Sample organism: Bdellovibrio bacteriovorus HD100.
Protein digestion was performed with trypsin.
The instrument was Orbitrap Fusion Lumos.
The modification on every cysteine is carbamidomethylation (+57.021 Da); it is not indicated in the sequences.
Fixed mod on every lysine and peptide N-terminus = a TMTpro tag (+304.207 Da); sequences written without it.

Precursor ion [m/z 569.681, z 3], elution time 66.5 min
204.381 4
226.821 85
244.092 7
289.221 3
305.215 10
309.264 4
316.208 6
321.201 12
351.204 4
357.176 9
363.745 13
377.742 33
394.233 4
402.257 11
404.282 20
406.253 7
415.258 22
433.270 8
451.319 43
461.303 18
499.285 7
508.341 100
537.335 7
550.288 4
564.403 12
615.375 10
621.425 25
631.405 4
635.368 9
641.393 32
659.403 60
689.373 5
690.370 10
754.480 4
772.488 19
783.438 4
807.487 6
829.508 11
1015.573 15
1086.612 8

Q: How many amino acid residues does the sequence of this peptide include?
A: 12 residues long.

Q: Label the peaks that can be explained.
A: 244.092 [internal GAD] | 305.215 [whole tag] | 357.176 [internal LGAD] | 404.282 [b1] | 451.319 [y1] | 461.303 [b2] | 508.341 [y2] | 621.425 [y3] | 631.405 [a4] | 641.393 [b4-H2O] | 659.403 [b4] | 754.480 [b5-H2O] | 772.488 [b5] | 807.487 [y5] | 829.508 [b6] | 1015.573 [b8] | 1086.612 [b9]

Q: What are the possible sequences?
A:
  VGPTLGADAIGK	very high

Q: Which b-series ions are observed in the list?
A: b1, b2, b4, b5, b6, b8 and b9.

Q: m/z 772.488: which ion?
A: m/z 772.488 is assigned as b5, that is, the first 5 residues (VGPTL), charge 1+.

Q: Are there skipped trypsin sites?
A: None were missed.